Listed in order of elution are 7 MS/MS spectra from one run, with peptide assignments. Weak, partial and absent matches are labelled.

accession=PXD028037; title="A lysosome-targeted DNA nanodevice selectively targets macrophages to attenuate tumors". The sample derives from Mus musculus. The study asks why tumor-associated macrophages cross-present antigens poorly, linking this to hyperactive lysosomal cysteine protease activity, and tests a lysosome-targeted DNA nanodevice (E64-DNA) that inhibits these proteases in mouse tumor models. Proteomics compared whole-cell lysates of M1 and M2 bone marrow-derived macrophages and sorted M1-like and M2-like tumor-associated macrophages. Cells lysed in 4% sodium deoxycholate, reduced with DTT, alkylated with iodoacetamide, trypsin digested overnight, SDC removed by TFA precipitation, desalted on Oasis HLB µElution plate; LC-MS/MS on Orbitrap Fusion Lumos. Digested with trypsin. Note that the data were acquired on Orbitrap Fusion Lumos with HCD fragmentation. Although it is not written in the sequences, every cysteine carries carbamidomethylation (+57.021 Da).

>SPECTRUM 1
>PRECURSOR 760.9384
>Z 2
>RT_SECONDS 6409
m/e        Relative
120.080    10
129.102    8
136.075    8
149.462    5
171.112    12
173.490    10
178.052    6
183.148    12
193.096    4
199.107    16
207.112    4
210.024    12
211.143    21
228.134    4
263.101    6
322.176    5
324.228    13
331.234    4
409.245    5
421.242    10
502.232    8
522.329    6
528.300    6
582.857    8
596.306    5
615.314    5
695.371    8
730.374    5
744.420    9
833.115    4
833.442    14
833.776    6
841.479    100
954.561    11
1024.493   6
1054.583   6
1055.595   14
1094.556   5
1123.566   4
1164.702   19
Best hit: SAPTPLLPPSATAAVK [90%]
Mods: none
Elemental formula: C69H117N17O21
Error: +0.8 ppm
Bond coverage: 4 of 15
Organism: Mus musculus
Matched peaks: 129.102 [y_1-H2O], 228.134 [a_3], 324.228 [internal-PLL], 409.245 [internal-PTPL], 421.242 [y_9++], 522.329 [internal-PTPLL], 582.857 [y_12++], 744.420 [y_8], 841.479 [y_9], 954.561 [y_10], 1164.702 [y_12]

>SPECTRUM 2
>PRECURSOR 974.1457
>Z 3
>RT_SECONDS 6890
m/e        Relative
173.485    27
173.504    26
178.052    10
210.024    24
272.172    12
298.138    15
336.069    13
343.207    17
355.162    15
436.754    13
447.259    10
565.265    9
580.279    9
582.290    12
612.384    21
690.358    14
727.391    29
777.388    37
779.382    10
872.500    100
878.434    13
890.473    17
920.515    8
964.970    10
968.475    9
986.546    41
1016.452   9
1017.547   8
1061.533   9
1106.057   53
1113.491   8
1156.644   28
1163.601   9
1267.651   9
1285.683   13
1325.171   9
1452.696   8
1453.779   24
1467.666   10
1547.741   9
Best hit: AGGSN(+0.98)GGSGNKPQGPEAPAEGLNPYGLVAPR [50%]; or AGGSNGGSGN(+0.98)KPQGPEAPAEGLNPYGLVAPR [30%]; or something else [20%]
Same sequence; the site is what is uncertain.
Organism: Mus musculus
Matched peaks (top candidate): 272.172 [y_2], 298.138 [internal-PEA], 343.207 [y_3], 355.162 [internal-GPEA], 436.754 [y_8++], 582.290 [internal-PAEGLN], 612.384 [y_6], 727.391 [y_14++], 872.500 [y_8], 968.475 [p-NH3+++], 986.546 [y_9], 1016.452 [b_23-NH3++], 1113.491 [b_13], 1156.644 [y_11], 1285.683 [y_12], 1453.779 [y_14]

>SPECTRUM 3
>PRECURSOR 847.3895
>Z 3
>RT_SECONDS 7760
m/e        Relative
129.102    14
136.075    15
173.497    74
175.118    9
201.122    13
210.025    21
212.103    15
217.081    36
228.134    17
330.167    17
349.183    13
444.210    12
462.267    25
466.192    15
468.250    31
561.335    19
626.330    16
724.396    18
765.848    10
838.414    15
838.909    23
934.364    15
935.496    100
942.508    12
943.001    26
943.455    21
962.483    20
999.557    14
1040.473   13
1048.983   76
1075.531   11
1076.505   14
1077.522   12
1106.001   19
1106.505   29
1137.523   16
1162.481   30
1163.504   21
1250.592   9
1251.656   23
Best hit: TDLNPDNLQGGDDLDPNYVLSSR plus a sodium ion in place of a proton (+21.982 Da), site not determined [40%]; or something else [60%]
Matched peaks: 136.075 [imm(Y)], 175.118 [y_1], 201.122 [internal-LS], 212.103 [internal-NP], 217.081 [b_2], 228.134 [internal-LN], 330.167 [b_3], 349.183 [y_3], 444.210 [b_4], 462.267 [y_4], 468.250 [y_8++], 561.335 [y_5], 724.396 [y_6], 935.496 [y_8], 1040.473 [y_19-NH3++], 1048.983 [y_19++], 1106.001 [y_20++], 1106.505 [y_20++ 13C]

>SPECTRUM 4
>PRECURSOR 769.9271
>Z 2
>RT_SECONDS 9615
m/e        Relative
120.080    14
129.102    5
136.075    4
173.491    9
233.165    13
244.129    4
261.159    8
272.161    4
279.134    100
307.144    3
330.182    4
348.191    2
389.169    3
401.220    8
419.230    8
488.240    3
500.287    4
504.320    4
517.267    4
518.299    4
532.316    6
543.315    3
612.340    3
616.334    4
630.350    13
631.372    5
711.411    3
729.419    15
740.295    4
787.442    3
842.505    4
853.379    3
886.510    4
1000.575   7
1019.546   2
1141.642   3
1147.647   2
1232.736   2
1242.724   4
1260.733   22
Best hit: FLSAIVSSVDKIPY [99%]
Mods: none
Elemental formula: C73H115N15O21
Error: +0.3 ppm
Bond coverage: 8 of 13
Organism: Mus musculus
Matched peaks: 120.080 [imm(F)], 136.075 [imm(Y)], 233.165 [a_2], 244.129 [internal-DK], 261.159 [b_2], 272.161 [internal-LSA], 279.134 [y_2], 330.182 [b_3-H2O], 348.191 [b_3], 389.169 [internal-SSVD], 401.220 [b_4-H2O], 419.230 [b_4], 504.320 [a_5], 532.316 [b_5], 631.372 [b_6], 787.442 [b_8-H2O], 886.510 [b_9-H2O], 1019.546 [b_10], 1147.647 [b_11], 1242.724 [b_12-H2O], 1260.733 [b_12]

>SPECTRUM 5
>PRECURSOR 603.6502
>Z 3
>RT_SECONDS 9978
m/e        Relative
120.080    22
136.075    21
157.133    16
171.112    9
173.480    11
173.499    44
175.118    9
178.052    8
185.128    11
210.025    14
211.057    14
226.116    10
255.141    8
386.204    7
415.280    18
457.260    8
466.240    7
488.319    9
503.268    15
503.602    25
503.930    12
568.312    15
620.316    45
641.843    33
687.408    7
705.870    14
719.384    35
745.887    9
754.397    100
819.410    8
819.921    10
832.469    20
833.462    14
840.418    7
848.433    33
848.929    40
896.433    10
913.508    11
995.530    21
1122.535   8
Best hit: not identified

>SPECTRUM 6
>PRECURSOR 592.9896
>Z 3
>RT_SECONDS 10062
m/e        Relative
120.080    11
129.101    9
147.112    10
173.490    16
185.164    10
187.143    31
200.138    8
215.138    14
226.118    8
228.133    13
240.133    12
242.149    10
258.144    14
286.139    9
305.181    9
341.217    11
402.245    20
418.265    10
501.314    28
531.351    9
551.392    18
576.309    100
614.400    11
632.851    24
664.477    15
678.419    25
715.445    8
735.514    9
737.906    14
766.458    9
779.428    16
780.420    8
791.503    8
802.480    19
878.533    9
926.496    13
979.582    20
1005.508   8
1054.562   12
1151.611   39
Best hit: N(+0.98)GLQVLPGAFFDKLEK [95%]
Mods: deamidation on N1
Elemental formula: C83H129N19O24
Error: +0.7 ppm
Bond coverage: 8 of 15
Organism: Mus musculus
Matched peaks: 120.080 [imm(F)], 129.101 [y_1-H2O], 147.112 [y_1], 200.138 [internal-QV-CO], 226.118 [internal-PGA], 228.133 [internal-QV], 242.149 [internal-LQ], 258.144 [a_3], 286.139 [b_3], 341.217 [internal-LQV], 576.309 [y_10++], 632.851 [y_11++], 737.906 [y_13-NH3++], 779.428 [y_6], 780.420 [b_8], 926.496 [y_7], 1054.562 [y_9], 1151.611 [y_10]

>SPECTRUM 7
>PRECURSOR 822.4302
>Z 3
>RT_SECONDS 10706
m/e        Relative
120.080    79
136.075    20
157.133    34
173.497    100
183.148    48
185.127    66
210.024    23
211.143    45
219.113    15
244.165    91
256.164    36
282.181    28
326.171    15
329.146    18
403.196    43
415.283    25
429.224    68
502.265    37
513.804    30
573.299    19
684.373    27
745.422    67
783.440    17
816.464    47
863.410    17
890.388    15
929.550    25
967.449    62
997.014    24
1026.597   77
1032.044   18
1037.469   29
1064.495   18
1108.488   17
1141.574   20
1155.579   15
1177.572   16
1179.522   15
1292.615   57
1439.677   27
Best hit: IAAFADAAVDPIDFPLAPAYAVPK with a sodium ion in place of a proton (+21.982 Da) (unlocalised) [90%]
Organism: Mus musculus
Matched peaks: 120.080 [imm(F)], 136.075 [imm(Y)], 157.133 [a_2], 183.148 [internal-PI-CO], 185.127 [b_2], 211.143 [internal-PI], 219.113 [internal-AF], 244.165 [y_2], 256.164 [b_3], 282.181 [internal-PLA], 326.171 [internal-DPI], 403.196 [internal-APAY], 502.265 [internal-PAYAV], 513.804 [y_10++], 745.422 [y_7], 816.464 [y_8], 929.550 [y_9], 967.449 [b_10], 1026.597 [y_10], 1032.044 [y_20++], 1064.495 [b_11], 1177.572 [b_12], 1292.615 [b_13], 1439.677 [b_14]